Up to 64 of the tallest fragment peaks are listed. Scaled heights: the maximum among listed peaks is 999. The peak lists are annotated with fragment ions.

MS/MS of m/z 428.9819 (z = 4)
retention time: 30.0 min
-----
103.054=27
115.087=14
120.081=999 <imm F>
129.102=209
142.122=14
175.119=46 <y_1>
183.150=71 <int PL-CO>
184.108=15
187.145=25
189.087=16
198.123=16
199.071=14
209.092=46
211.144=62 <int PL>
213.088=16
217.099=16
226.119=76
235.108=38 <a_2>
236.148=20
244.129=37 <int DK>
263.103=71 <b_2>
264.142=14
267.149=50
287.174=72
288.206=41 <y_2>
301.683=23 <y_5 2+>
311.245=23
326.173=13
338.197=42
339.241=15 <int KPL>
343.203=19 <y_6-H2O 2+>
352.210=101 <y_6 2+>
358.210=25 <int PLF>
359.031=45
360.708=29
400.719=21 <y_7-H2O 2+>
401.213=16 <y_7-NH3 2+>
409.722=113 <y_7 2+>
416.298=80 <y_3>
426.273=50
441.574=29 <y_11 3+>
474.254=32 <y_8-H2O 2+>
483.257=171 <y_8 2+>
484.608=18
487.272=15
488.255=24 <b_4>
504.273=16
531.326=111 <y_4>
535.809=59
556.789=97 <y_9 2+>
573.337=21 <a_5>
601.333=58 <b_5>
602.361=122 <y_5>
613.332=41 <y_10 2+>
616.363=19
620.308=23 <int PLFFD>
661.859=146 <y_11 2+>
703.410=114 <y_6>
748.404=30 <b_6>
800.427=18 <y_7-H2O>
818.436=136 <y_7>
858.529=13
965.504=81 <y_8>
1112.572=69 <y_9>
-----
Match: FDKPLFFDTADKIR (99%)
Elemental formula: C81H121N19O22
Calculated monoisotopic mass: 1711.8934 Da
Precursor neutral mass: 1711.898 Da
Residues whose order the peaks leave open: F1-D2

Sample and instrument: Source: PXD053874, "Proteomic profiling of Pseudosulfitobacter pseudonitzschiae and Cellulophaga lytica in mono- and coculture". The study covers Cellulophaga lytica and Pseudosulfitobacter pseudonitzschiae. Recorded for this sample: material: cells from agar colonies; medium: RMAR agar (1.2% agar). enzyme=trypsin. The instrument was Orbitrap Exploris 480, and the fragmentation method was HCD.